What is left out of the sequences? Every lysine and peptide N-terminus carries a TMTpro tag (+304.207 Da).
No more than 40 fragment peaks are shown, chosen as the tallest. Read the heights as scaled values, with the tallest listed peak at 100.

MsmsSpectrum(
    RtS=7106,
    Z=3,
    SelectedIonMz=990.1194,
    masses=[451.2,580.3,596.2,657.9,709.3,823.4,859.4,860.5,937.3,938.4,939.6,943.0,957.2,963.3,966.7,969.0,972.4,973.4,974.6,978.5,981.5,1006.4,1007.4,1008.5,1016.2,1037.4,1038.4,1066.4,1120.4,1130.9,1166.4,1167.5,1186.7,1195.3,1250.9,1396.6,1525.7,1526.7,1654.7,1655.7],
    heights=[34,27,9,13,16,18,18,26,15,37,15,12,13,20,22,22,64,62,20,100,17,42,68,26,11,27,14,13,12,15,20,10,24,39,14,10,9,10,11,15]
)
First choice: YQGDGIVEDDEETM(+15.99)ENNEEK (confidence 99%)
PTMs: oxidation on M14
Molecular formula: C110[13C]14H192N26[15N]4O51S
Monoisotopic mass: 2967.3425 Da
Precursor error: -2.0 ppm
Intensity explained: 49%
Bonds covered: 13 of 19
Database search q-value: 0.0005
Protein match: Bcl-2-associated transcription factor 1 (Bclaf1, Q8K019)
Stretches of unproven order: Y1-Q2, G3-I6, T13-M14
Fragment matches: {"y1": 451.2, "y2": 580.3, "b2": 596.2, "y8++": 657.9, "y3": 709.3, "y4": 823.4, "y5": 937.3, "b6": 938.4, "b6 isotope": 939.6, "b14-H2O++": 943.0, "y13++": 966.7, "b15-H2O++": 1007.4, "b15++ or y14++": 1016.2, "b7": 1037.4, "b7 isotope": 1038.4, "y6": 1066.4, "b17++": 1130.9, "b8": 1166.4, "b8 isotope": 1167.5, "b18++": 1195.3, "b10": 1396.6, "b11": 1525.7, "b11 isotope": 1526.7, "b12": 1654.7}

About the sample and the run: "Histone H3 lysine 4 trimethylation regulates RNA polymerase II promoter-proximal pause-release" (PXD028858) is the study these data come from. The sample comes from Mus musculus. Conditions of this sample: strain: E14 embryonic stem cells, DPY30-mAID; material: cells; extract: immunoprecipitate; mixed conditions: vehicle (DMSO) 0 h and auxin 8 h; anti-RNA polymerase II and IgG control pull-downs. The proteins had been digested by trypsin. Spectra from Orbitrap Fusion Lumos, fragmentation method CID. Expect fragment mass errors of up to 0.5 m/z.